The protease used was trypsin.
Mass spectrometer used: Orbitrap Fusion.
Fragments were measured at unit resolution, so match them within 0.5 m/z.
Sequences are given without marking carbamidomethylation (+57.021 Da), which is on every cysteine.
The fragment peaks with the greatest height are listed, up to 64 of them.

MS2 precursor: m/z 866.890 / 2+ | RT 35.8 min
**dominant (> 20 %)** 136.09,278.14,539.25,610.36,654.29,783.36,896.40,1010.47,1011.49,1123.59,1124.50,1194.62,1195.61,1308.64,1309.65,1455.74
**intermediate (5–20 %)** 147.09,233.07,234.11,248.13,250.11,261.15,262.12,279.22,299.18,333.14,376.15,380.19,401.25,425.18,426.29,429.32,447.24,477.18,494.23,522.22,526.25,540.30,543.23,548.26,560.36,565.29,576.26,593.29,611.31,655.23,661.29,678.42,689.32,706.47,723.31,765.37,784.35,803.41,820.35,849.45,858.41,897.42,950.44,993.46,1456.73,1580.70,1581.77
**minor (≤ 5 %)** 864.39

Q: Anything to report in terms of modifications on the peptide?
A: No modification to report.

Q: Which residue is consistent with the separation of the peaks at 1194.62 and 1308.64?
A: For a gap of 114.02, the match is asparagine (N), with residue mass 114.04.

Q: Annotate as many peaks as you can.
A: 147.09: y1, 248.13: y2, 654.29: y5, 783.36: y6, 896.40: y7, 1010.47: y8, 1123.59: y9, 1194.62: y10, 1308.64: y11, 1455.74: y12, 278.14: b2, 425.18: b3, 610.36: b5, 723.31: b6, 950.44: b8, 765.37: y6-H2O, 993.46: y8-NH3, 261.15: b2-NH3, 593.29: b5-NH3, 706.47: b6-NH3, 820.35: b7-NH3, 250.11: a2, 522.22: b4-NH3 or y4-NH3, 539.25: y4 or b4, 611.31: b5 13C, 655.23: y5 13C, 784.35: y6 13C, 897.42: y7 13C, 1011.49: y8 13C, 1124.50: y9 13C, 1195.61: y10 13C, 1309.65: y11 13C, 1456.73: y12 13C

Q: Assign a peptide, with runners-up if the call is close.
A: YNFNALNIEDCMTK (99%)

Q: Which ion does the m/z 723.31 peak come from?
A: Ion: b6. m/z: 723.31. Corresponds to the first 6 residues (YNFNAL), charge 1+.

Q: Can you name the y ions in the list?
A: y1, y2, y5, y6, y7, y8, y9, y10, y11 and y12.

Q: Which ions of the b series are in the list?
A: b2, b3, b5, b6 and b8.

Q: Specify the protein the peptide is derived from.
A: Mg2 transporter protein CorA family protein (Nmar_0303, A9A415), residues 53 to 66.